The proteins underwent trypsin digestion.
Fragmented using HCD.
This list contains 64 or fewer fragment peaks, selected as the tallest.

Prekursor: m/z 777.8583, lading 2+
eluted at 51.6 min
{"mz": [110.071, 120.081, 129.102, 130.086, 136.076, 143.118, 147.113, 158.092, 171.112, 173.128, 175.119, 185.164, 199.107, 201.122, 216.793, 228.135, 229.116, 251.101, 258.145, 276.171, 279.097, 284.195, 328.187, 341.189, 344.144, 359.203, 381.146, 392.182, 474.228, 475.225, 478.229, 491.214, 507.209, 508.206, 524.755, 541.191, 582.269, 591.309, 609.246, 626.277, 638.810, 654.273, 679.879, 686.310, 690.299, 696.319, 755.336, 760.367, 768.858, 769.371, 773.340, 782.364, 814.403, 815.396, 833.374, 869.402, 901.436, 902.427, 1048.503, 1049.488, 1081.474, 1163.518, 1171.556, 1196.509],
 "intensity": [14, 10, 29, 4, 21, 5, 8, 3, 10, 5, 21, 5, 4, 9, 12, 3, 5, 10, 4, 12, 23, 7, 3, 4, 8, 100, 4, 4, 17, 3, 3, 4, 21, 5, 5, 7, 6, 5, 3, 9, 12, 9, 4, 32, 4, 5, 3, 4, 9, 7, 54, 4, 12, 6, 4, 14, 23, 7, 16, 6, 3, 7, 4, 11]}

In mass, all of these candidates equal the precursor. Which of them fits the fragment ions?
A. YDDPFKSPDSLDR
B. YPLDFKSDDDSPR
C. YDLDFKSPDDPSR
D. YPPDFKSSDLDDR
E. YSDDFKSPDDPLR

The answer is C, YDLDFKSPDDPSR. The b and y ion matches total 4 for A, 6 for B, 20 for C, 2 for D and 3 for E.

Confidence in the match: 99%
Fragment assignments: y1 175.119; y3 359.203; y4 474.228; y6 686.310; y7 773.340; y8 901.436; y9 1048.503; y9^2+ 524.755; y10 1163.518; y10^2+ 582.269; y11^2+ 638.810; y12^2+ 696.319; b2 279.097; b3 392.182; b4 507.209; b5 654.273; b6 782.364; b7 869.402; b9 1081.474; b10 1196.509; y1-NH3 158.092; y3-H2O 341.189; y7-H2O 755.336; a2 251.101; a5 626.277; prec-H2O^2+ 768.858; int. DL-CO 201.122; int. DL 229.116; int. FK 276.171; int. DLD 344.144; int. DFKS 478.229; int. DLDF 491.214; immonium F 120.081; immonium Y 136.076